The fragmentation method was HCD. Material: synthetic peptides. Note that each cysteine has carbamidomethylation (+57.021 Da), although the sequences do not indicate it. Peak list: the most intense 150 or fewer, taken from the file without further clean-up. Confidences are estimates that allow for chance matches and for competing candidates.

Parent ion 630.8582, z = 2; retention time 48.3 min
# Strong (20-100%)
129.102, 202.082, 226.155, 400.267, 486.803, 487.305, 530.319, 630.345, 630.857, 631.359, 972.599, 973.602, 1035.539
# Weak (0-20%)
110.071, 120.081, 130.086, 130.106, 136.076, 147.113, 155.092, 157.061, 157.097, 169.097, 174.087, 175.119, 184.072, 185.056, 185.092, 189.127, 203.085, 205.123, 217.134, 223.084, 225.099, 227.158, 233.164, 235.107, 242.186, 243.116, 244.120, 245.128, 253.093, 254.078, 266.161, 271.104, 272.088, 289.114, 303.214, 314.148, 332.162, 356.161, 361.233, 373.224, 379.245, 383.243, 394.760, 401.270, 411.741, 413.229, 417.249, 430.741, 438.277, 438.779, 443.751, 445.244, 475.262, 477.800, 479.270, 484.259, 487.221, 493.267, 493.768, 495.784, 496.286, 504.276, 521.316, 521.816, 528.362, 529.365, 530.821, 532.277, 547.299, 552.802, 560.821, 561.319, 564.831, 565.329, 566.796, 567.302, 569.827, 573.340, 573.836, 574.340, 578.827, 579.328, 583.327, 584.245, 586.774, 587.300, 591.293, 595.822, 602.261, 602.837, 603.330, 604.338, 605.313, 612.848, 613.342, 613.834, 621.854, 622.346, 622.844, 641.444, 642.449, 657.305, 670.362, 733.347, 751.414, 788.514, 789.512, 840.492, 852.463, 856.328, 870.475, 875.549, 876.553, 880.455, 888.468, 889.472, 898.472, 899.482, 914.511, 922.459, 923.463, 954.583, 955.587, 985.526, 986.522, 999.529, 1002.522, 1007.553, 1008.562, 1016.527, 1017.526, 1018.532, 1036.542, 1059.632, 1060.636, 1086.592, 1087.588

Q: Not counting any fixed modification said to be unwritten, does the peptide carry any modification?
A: None.

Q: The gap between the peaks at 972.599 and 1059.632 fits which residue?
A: It works out to 87.033, which fits serine (S) (residue mass 87.032).

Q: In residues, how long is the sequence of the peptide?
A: Its length is 11 residues.

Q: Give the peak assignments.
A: 175.119 [y1 +R], 303.214 [y2 +K], 400.267 [y3 +P], 528.362 [y4 +K], 641.444 [y5 +L], 788.514 [y6 +F], 394.760 [y6^2+], 875.549 [y7 +S], 438.277 [y7^2+], 972.599 [y8 +P], 486.803 [y8^2+], 1059.632 [y9 +S], 530.319 [y9^2+], 573.836 [y10^2+ +S], 202.082 [b2 +NS], 289.114 [b3 +S], 733.347 [b7], 1086.592 [b10 +KPK], 383.243 [y3-17], 954.583 [y8-18], 477.800 [y8-18^2+], 521.316 [y9-18^2+], 564.831 [y10-18^2+], 184.072 [b2-18], 185.056 [b2-17], 271.104 [b3-18], 272.088 [b3-17], 602.261 [b6-18], 174.087 [a2], 621.854 [precursor-18^2+], 622.346 [precursor-17^2+], 630.857 [precursor^2+], 157.097 [SP-28 internal], 185.092 [SP internal], 226.155 [KP internal], 235.107 [SF internal], 242.186 [LK internal], 314.148 [PSF-18 internal], 332.162 [PSF internal], 445.244 [PSFL internal], 573.340 [PSFLK internal], 120.081 [immonium F], 203.085 [b2 isotope], 227.158 [KP internal isotope], 401.270 [y3 isotope], 438.779 [y7^2+ isotope], 487.305 [y8^2+ isotope], 521.816 [y9-18^2+ isotope], 529.365 [y4 isotope], 530.821 [y9^2+ isotope], 565.329 [y10-18^2+ isotope], 574.340 [y10^2+ isotope], 622.844 [precursor-17^2+ isotope], 631.359 [precursor^2+ isotope], 642.449 [y5 isotope], 789.512 [y6 isotope], 876.553 [y7 isotope], 973.602 [y8 isotope], 1060.636 [y9 isotope], 1087.588 [b10 isotope]

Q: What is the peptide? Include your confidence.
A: NSSPSFLKPKR
Reliability: almost certain, 99%
Not ruled out: none close

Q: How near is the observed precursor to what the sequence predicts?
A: +2.6 ppm, based on a calculated m/z of 630.8566.

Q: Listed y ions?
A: y1, y2, y3, y4, y5, y6, y7, y8, y9 and y10.